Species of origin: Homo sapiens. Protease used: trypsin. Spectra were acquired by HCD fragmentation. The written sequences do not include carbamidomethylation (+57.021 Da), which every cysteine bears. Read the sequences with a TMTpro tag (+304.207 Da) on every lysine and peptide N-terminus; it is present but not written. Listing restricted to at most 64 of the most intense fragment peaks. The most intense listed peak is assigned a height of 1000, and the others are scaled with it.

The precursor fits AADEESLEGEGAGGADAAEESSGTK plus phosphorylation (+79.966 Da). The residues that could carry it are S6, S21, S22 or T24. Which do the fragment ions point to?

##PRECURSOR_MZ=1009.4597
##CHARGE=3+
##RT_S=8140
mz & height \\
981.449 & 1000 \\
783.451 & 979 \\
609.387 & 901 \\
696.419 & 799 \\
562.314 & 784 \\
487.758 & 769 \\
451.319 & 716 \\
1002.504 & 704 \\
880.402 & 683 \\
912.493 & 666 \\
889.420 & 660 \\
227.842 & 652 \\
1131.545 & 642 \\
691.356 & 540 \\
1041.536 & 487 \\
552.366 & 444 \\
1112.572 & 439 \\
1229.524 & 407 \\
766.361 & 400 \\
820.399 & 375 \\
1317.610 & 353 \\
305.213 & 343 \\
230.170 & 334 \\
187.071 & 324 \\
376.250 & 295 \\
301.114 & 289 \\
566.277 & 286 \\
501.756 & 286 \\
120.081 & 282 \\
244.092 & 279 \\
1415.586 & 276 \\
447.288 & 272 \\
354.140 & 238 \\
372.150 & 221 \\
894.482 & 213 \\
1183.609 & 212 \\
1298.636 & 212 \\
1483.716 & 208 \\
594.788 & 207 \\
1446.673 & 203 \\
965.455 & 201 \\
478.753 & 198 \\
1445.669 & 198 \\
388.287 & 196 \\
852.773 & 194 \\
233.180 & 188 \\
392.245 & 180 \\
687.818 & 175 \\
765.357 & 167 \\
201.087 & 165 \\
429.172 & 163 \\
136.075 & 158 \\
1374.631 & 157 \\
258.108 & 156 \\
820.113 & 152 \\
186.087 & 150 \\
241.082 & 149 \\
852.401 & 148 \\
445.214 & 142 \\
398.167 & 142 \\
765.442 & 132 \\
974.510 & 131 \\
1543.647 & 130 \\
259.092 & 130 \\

S6 carries the modification: AADEES(ph)LEGEGAGGADAAEESSGTK. Looking at y5+ at 783.451, y6+ at 912.493 and y7+ at 1041.536, the match is with S6, not with S21. Checked against y4+ at 696.419, y5+ at 783.451 and y6+ at 912.493: S6 fits, no fit for S22. S6 accounts for y3+ at 609.387, y4+ at 696.419 and y5+ at 783.451, which T24 cannot do.

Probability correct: 0.99
Ions assigned:
783.451  y5+
609.387  y3+
696.419  y4+
562.314  b3+
451.319  y1+
1002.504  b7-H3PO4+
912.493  y6+
889.420  b6-H3PO4+
1131.545  b8-H3PO4+
691.356  b4+
1041.536  y7+
552.366  y2+
1112.572  y8+
1229.524  b8+
820.399  b5+
1317.610  b10-H3PO4+
305.213  cleaved tag
187.071  internal-AD
376.250  b1+
301.114  internal-GGAD
244.092  internal-GEG
1415.586  b10+
447.288  b2+
894.482  y6-H2O+
1183.609  y9+
1298.636  y10+
1483.716  y13+
1446.673  b12-H3PO4+ iso1
1445.669  b12-H3PO4+
201.087  internal-AE
1374.631  b11-H3PO4+
258.108  internal-EGA
186.087  internal-GAG
241.082  internal-EE-H2O
765.442  y5-H2O+
1543.647  b12+
259.092  internal-EE